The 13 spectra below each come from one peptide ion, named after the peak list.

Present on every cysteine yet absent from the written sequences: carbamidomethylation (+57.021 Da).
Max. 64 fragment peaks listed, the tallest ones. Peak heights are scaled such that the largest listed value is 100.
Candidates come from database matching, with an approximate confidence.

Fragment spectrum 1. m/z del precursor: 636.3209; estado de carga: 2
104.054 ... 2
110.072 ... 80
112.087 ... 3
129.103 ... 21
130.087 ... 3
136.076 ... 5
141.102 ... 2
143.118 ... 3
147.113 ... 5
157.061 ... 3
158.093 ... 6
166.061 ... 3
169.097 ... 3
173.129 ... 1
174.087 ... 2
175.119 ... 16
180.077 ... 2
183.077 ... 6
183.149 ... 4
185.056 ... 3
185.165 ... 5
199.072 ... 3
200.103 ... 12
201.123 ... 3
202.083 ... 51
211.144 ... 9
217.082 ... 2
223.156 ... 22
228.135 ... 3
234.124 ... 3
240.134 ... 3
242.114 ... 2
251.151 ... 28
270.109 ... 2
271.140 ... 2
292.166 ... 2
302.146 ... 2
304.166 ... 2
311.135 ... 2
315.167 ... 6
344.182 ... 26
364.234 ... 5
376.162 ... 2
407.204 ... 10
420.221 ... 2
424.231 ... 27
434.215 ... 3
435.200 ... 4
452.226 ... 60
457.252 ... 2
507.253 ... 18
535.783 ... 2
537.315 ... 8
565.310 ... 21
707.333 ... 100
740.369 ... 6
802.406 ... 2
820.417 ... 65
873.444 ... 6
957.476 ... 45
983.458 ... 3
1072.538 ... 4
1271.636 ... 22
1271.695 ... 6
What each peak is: 175.119: y1, 420.221: y4, 507.253: y5, 707.333: y7, 820.417: y8, 957.476: y9, 535.783: y10^2+, 202.083: b2, 315.167: b3, 452.226: b4, 565.310: b5, 158.093: y1-17, 302.146: y3-17, 802.406: y8-18, 185.056: b2-17, 434.215: b4-18, 435.200: b4-17, 174.087: a2, 424.231: a4, 537.315: a5, 1271.636: precursor, 199.072: ES-18 internal, 217.082: ES internal, 223.156: LH-28 internal, 228.135: NL internal, 251.151: LH internal, 364.234: LHI internal, 110.072: Imm-H, 112.087: Imm-R-17
Candidates:
1. SNLHIAESTSGR, secure
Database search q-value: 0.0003; From protein: Large ribosomal subunit protein uL22m (Mrpl22, Q8BU88)

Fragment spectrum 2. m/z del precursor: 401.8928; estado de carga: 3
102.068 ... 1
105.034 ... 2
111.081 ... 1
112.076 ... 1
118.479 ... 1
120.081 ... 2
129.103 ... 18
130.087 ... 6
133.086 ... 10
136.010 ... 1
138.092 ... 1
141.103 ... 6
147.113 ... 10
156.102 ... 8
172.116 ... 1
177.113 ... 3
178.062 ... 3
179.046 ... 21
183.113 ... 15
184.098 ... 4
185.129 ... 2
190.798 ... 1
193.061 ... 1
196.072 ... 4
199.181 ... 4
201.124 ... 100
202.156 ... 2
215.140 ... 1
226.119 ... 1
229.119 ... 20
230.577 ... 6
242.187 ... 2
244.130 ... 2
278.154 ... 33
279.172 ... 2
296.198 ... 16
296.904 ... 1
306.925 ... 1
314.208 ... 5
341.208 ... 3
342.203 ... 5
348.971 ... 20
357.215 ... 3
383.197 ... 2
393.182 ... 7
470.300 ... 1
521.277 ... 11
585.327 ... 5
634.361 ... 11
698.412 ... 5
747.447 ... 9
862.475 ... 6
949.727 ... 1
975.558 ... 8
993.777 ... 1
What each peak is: 147.113: y1, 278.154: y2, 393.182: y3, 521.277: y4, 634.361: y5, 747.447: y6, 862.475: y7, 975.558: y8, 229.119: b2, 342.203: b3, 129.103: y1-18, 130.087: y1-17, 201.124: a2, 314.208: a3, 242.187: IK internal, 244.130: KD internal, 357.215: IKD internal, 470.300: DIIK internal
Candidates:
1. DLLDIIKDMK, secure
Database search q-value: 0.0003; From protein: Small ribosomal subunit protein mS31 (Mrps31, Q61733)

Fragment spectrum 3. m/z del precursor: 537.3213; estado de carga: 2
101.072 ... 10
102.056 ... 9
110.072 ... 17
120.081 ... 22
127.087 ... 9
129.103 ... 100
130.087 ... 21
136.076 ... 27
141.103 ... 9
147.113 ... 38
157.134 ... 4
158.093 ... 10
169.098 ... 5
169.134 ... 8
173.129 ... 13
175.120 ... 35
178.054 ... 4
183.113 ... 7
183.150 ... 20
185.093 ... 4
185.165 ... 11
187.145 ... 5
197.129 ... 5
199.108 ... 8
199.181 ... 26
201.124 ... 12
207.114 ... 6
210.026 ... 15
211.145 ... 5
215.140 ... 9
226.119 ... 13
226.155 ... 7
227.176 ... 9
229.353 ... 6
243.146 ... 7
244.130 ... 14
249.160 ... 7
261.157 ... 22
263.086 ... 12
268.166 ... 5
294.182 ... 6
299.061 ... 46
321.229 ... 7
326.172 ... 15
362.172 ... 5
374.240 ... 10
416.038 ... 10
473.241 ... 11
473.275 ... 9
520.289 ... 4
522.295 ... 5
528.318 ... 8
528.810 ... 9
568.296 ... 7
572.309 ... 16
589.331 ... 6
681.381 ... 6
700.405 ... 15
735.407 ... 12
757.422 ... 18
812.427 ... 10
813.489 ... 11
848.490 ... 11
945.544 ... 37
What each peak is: 147.113: y1, 261.157: y2, 374.240: y3, 735.407: y6, 848.490: y7, 945.544: y8, 473.275: y8^2+, 226.155: b2, 700.405: b6, 813.489: b7, 129.103: y1-18, 130.087: y1-17, 243.146: y2-18, 244.130: y2-17, 321.229: b3-18, 528.318: precursor-18^2+, 528.810: precursor-17^2+, 326.172: PID internal, 362.172: DFV internal, 473.241: PIDF internal, 572.309: PIDFV internal, 120.081: Imm-F
Candidates:
1. KPIDFVLNK, secure
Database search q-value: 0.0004; From protein: Zinc finger protein 800 (Znf800, Q0VEE6)

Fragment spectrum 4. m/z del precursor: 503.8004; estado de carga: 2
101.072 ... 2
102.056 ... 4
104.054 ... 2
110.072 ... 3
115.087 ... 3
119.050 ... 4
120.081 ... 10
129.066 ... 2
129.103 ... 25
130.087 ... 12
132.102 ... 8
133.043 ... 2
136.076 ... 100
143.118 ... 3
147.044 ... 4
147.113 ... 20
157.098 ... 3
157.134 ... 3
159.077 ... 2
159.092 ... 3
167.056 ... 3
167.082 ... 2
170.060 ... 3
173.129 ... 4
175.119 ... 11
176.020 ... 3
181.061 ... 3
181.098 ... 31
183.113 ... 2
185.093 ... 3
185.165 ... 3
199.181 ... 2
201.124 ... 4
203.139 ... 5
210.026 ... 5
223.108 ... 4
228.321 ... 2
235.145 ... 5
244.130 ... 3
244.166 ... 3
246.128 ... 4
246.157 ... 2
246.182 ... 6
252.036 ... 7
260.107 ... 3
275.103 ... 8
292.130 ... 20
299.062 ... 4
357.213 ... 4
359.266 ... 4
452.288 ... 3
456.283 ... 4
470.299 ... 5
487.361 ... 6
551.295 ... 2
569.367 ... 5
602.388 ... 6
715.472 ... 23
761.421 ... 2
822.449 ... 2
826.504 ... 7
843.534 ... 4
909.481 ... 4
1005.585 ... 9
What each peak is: 147.113: y1, 246.182: y2, 359.266: y3, 487.361: y4, 602.388: y5, 715.472: y6, 843.534: y7, 292.130: b2, 761.421: b6, 129.103: y1-18, 130.087: y1-17, 826.504: y7-17, 275.103: b2-17, 244.130: DK internal, 357.213: IDK internal, 456.283: DKLV internal, 470.299: IDKL internal, 101.072: Imm-Q, 136.076: Imm-Y
Candidates:
1. YQIDKLVK, secure
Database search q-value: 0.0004; From protein: Neuroguidin (Ngdn, Q9DB96)

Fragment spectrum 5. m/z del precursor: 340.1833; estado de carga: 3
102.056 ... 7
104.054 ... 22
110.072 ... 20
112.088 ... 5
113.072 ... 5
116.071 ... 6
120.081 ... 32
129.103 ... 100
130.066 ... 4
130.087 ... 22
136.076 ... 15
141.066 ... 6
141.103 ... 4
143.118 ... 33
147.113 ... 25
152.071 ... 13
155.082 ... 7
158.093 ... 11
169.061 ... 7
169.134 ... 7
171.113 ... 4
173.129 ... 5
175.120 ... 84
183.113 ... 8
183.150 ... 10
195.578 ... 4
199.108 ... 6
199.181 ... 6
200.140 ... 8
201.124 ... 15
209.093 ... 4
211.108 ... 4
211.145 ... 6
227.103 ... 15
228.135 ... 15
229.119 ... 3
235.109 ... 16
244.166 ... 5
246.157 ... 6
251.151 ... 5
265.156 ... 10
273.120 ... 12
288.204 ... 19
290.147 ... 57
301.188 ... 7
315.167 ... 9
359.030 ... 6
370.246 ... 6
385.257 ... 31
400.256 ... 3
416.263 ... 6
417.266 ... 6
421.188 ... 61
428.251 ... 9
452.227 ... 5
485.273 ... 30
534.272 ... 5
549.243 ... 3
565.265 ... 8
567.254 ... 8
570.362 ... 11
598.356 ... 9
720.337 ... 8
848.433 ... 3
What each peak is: 175.120: y1, 290.147: y2, 421.188: y3, 534.272: y4, 720.337: y6, 848.433: y7, 171.113: b2, 370.246: b4, 485.273: b5, 598.356: b6, 158.093: y1-17, 273.120: y2-17, 141.103: b3-18^2+, 143.118: a2, 570.362: a6, 315.167: KAD internal, 428.251: LKAD internal, 104.054: Imm-M, 112.088: Imm-R-17
Candidates:
1. GLKADLMDR, secure
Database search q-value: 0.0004; From protein: Heterogeneous nuclear ribonucleoprotein U (Hnrnpu, Q8VEK3)

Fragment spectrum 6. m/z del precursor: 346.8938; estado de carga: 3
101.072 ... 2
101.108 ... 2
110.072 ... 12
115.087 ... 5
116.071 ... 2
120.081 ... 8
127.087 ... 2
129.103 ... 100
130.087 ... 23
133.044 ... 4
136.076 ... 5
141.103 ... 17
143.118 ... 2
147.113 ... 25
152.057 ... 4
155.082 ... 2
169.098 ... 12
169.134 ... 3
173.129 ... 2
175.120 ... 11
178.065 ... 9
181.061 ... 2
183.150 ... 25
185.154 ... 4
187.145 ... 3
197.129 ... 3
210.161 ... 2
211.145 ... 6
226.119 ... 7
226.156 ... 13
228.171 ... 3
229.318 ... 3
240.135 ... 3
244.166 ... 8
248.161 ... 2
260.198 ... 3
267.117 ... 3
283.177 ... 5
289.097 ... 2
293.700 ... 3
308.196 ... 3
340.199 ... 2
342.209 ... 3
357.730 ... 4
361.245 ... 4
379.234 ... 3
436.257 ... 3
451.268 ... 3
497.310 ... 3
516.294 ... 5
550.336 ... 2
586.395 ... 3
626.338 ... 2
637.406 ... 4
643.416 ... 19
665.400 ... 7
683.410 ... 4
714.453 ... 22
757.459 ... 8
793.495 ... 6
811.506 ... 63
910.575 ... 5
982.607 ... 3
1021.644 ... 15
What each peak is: 147.113: y1, 260.198: y2, 361.245: y3, 586.395: y5, 293.700: y5^2+, 643.416: y6, 714.453: y7, 357.730: y7^2+, 811.506: y8, 910.575: y9, 228.171: b2, 550.336: b6, 129.103: y1-18, 130.087: y1-17, 793.495: y8-18, 210.161: b2-18, 211.145: b2-17, 308.196: b3-17, 379.234: b4-17, 436.257: b5-17, 101.108: a1, 226.119: PAG internal, 283.177: GPK internal, 451.268: PAGPK internal
Candidates:
1. KVPAGPKTLK, secure
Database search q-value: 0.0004; From protein: Large ribosomal subunit protein uL30 (Rpl7, P14148)

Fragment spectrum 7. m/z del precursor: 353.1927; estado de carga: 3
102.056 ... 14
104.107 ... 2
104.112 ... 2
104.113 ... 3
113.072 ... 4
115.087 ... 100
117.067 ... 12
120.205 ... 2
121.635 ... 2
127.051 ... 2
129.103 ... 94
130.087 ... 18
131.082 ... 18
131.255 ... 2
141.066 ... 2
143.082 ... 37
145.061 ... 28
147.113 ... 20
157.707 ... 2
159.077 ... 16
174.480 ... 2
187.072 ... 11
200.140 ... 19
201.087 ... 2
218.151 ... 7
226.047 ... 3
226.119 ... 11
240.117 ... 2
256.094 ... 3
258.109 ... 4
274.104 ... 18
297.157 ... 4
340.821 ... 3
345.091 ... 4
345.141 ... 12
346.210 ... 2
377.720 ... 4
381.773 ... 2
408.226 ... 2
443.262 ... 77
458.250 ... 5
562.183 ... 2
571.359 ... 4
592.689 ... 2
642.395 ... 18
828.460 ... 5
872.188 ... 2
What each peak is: 147.113: y1, 218.151: y2, 346.210: y3, 443.262: y4, 571.359: y5, 642.395: y6, 828.460: y8, 458.250: y9^2+, 143.082: b2, 129.103: y1-18, 130.087: y1-17, 200.140: y2-18, 115.087: a2, 117.067: SG-28 internal, 127.051: SG-18 internal, 131.082: AS-28 internal, 141.066: AS-18 internal, 145.061: SG internal, 159.077: AS internal, 187.072: GE internal, 201.087: EA internal, 226.119: PQ internal, 256.094: SGE-18 internal, 258.109: GEA internal, 274.104: SGE internal, 297.157: PQA internal, 345.141: ASGE internal, 102.056: Imm-E
Candidates:
1. AASGEAKPQAK, secure
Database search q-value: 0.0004; From protein: Histone H1.2 (H1-2, P15864)

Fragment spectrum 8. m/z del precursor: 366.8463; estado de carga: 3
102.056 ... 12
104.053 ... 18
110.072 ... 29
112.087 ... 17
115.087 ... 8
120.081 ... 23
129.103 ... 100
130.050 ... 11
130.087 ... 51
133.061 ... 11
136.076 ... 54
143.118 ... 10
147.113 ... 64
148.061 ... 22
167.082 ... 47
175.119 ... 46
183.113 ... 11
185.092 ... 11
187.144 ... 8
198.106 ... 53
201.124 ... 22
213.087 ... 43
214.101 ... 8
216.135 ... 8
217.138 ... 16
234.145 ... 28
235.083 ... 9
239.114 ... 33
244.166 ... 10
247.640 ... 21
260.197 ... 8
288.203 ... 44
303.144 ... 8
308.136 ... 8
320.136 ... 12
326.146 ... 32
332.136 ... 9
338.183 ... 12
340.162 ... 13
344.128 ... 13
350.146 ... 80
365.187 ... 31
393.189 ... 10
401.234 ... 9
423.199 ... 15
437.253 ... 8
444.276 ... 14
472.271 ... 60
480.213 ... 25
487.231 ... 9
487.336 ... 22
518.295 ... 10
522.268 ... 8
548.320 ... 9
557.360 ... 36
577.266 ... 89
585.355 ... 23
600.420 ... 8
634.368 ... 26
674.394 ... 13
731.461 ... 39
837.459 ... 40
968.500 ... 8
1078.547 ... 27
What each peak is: 147.113: y1, 234.145: y2, 365.187: y3, 480.213: y4, 577.266: y5, 239.114: b2, 326.146: b3, 423.199: b4, 522.268: b5, 129.103: y1-18, 130.087: y1-17, 216.135: y2-18, 308.136: b3-18, 344.128: PDM internal, 104.053: Imm-M, 110.072: Imm-H
Candidates:
1. THSPVPDMSK, secure
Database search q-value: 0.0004; From protein: Zinc finger CCHC domain-containing protein 8 (Zcchc8, Q9CYA6)

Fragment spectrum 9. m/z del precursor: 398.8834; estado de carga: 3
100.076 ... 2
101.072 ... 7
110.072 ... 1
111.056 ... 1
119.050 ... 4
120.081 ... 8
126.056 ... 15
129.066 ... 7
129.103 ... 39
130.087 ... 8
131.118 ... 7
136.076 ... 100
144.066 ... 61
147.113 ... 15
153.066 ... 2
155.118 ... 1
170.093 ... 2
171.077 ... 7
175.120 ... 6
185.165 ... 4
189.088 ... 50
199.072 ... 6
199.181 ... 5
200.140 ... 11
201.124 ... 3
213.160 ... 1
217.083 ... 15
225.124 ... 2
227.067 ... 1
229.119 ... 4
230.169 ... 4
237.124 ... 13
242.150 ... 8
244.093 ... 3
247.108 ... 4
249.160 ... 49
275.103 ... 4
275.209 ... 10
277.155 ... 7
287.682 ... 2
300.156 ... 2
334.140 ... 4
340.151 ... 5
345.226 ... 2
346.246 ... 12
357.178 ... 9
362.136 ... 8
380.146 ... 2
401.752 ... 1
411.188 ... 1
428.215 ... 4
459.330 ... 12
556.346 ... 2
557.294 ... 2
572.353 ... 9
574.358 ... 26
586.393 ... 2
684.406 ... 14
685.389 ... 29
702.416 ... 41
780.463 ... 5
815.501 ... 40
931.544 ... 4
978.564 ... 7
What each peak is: 147.113: y1, 275.209: y2, 346.246: y3, 459.330: y4, 230.169: y4^2+, 574.358: y5, 287.682: y5^2+, 702.416: y6, 815.501: y7, 978.564: y8, 217.083: b2, 380.146: b3, 129.103: y1-18, 130.087: y1-17, 556.346: y5-18, 684.406: y6-18, 685.389: y6-17, 199.072: b2-18, 362.136: b3-18, 189.088: a2, 200.140: AK internal, 201.124: DL-28 internal, 229.119: DL internal, 242.150: LQ internal, 244.093: QD internal, 249.160: YL-28 internal, 277.155: YL internal, 300.156: DLA internal, 357.178: LQD internal, 428.215: QDLA internal, 101.072: Imm-Q, 136.076: Imm-Y
Candidates:
1. DTYLQDLAKK, secure
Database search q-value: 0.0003; From protein: Surfeit locus protein 6 (Surf6, P70279)

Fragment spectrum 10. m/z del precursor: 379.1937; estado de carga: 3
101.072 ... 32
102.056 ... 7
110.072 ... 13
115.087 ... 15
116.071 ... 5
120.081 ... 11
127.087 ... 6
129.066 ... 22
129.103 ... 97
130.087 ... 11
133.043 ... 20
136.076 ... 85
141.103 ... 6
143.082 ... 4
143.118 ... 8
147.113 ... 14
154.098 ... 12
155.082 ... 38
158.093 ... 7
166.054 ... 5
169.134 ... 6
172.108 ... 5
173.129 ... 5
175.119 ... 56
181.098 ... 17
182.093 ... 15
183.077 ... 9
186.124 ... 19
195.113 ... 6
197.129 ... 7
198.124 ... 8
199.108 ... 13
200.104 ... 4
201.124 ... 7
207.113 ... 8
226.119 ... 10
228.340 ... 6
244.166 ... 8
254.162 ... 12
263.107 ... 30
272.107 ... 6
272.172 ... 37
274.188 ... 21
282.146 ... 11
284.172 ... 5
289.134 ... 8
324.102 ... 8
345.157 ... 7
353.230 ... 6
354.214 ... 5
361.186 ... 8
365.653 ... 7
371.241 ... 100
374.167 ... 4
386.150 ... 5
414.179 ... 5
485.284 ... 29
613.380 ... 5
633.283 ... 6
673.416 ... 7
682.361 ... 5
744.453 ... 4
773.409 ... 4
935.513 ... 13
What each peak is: 175.119: y1, 274.188: y2, 371.241: y3, 186.124: y3^2+, 485.284: y4, 613.380: y5, 773.409: y6, 200.104: b2, 158.093: y1-17, 353.230: y3-18, 354.214: y3-17, 182.093: b2-18, 183.077: b2-17, 345.157: b3-18, 633.283: b5-18, 374.167: b6-18^2+, 101.072: a1, 172.108: a2, 169.134: PV-28 internal, 197.129: PV internal, 289.134: CK internal, 324.102: YC internal, 133.043: Imm-C(cam), 136.076: Imm-Y
Candidates:
1. QAYCKNPVR, secure
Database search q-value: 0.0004; From protein: TATA box-binding protein-associated factor RNA polymerase I subunit B (Taf1b, P97358)

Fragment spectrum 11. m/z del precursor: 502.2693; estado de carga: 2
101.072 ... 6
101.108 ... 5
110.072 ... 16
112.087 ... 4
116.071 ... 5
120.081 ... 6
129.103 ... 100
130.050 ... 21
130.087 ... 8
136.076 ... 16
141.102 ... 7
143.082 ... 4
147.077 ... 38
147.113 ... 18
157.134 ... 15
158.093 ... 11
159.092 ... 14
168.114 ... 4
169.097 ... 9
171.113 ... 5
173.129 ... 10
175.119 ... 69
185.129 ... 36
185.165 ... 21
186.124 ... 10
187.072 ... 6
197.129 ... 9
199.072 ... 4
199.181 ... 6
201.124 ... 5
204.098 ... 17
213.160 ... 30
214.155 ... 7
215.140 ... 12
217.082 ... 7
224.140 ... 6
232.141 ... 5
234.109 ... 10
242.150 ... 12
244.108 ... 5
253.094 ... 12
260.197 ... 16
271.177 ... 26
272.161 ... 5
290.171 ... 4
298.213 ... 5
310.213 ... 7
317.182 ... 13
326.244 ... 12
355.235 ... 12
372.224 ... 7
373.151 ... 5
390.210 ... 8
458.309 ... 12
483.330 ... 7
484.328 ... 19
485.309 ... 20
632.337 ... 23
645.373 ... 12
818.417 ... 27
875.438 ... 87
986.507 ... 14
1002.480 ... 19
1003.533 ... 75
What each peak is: 175.119: y1, 390.210: y3, 632.337: y5, 818.417: y6, 875.438: y7, 186.124: b2, 158.093: y1-17, 168.114: b2-18, 169.097: b2-17, 101.108: a1, 1003.533: precursor, 373.151: GWE internal, 101.072: Imm-Q, 112.087: Imm-R-17, 159.092: Imm-W
Candidates:
1. KGWELQSR, secure
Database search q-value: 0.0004; From protein: Ubiquitin carboxyl-terminal hydrolase 42 (Usp42, B2RQC2)

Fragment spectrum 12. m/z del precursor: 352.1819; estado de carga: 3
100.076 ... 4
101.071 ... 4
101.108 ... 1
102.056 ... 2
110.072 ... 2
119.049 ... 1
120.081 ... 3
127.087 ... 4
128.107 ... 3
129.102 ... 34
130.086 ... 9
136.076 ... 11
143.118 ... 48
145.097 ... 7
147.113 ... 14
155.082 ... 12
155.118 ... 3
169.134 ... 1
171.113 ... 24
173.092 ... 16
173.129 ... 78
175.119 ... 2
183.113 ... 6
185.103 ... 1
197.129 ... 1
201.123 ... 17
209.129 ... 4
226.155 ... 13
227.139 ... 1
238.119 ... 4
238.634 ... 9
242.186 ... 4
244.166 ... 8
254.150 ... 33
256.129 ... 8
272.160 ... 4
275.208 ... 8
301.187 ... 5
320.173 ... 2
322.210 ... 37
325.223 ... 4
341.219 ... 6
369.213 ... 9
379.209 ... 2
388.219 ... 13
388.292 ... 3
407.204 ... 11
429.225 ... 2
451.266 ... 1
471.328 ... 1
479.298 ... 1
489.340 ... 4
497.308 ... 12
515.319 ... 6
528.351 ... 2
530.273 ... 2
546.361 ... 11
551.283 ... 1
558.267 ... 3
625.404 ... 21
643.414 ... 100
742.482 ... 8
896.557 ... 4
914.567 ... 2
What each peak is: 147.113: y1, 244.166: y2, 301.187: y3, 388.219: y4, 551.283: y5, 320.173: b2, 407.204: b3, 129.102: y1-18, 130.086: y1-17, 226.155: y2-18, 227.139: y2-17, 379.209: a3, 101.108: Imm-K, 136.076: Imm-Y
Candidates:
1. YRSPYSGPK, probable
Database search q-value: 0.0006; From protein: RNA-binding protein 39 (Rbm39, Q8VH51)

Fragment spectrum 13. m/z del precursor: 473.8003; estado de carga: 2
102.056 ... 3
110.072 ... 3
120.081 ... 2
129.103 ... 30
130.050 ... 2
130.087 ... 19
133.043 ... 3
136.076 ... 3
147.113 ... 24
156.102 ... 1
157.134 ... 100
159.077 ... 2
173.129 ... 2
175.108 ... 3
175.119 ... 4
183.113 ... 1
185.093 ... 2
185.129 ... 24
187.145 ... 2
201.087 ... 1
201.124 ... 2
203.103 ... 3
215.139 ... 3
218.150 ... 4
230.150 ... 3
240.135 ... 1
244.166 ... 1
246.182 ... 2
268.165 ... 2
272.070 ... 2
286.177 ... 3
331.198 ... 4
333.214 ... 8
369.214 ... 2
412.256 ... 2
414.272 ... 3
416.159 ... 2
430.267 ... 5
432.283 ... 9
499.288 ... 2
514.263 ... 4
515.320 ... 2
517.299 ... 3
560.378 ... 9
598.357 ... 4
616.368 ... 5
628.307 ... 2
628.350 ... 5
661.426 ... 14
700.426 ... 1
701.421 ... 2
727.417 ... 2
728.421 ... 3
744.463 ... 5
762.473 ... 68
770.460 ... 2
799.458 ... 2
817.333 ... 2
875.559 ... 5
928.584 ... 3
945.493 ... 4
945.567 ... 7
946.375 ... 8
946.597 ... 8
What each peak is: 147.113: y1, 246.182: y2, 333.214: y3, 432.283: y4, 560.378: y5, 661.426: y6, 762.473: y7, 875.559: y8, 185.129: b2, 286.177: b3, 515.320: b5, 701.421: b7, 129.103: y1-18, 130.087: y1-17, 414.272: y4-18, 744.463: y7-18, 268.165: b3-18, 369.214: b4-18, 157.134: a2, 946.597: precursor, 175.108: TT-28 internal, 185.093: TT-18 internal, 187.145: IT-28 internal, 203.103: TT internal, 215.139: IT internal, 230.150: TK internal, 331.198: TTK internal, 430.267: TTKV internal
Candidates:
1. AITTKVSVK, secure
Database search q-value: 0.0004; From protein: Histone H1.1 (H1-1, P43275)

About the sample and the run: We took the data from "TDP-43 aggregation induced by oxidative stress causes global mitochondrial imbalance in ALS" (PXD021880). The analysed material came from Mus musculus. Tryptic digests of cells analysed on EASY-nLC 1000 coupled to Q Exactive HF, positive nanoESI, data-dependent top-20 HCD, MS1 120000 resolution, m/z 300-1800; searched with MaxQuant/Andromeda. Digestion enzyme: trypsin. The peptides were measured on Q Exactive HF. Fragment m/z values are singly charged equivalents where a charge could be assigned, and as recorded otherwise.